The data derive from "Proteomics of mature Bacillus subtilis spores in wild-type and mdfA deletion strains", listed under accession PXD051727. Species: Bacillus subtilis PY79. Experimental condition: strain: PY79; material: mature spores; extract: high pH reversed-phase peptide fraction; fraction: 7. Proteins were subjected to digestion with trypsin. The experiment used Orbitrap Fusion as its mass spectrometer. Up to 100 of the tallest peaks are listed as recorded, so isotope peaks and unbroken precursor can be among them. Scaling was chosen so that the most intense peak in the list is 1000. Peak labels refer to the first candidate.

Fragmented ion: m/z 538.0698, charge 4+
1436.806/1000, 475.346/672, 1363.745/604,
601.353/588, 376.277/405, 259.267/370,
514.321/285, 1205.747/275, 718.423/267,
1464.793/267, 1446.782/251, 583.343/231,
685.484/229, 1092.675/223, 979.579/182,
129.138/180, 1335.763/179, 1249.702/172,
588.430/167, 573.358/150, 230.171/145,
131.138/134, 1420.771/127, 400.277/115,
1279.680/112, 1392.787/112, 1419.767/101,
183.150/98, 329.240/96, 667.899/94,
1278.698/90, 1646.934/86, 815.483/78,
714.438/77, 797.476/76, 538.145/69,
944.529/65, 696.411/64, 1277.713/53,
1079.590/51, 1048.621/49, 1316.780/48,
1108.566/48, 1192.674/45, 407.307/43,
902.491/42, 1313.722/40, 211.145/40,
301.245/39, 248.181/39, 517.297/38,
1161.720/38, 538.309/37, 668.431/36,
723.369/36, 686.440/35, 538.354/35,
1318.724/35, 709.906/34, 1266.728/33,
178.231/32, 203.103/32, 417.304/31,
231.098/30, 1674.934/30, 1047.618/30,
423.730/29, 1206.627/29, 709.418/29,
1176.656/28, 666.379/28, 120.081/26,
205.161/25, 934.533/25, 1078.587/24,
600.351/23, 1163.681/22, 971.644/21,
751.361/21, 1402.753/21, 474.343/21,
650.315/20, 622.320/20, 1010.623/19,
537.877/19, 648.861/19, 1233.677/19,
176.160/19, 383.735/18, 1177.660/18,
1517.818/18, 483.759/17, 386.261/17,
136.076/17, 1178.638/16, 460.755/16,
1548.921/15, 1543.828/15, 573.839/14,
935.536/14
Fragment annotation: no ion series assigned
Possible peptides: no reliable match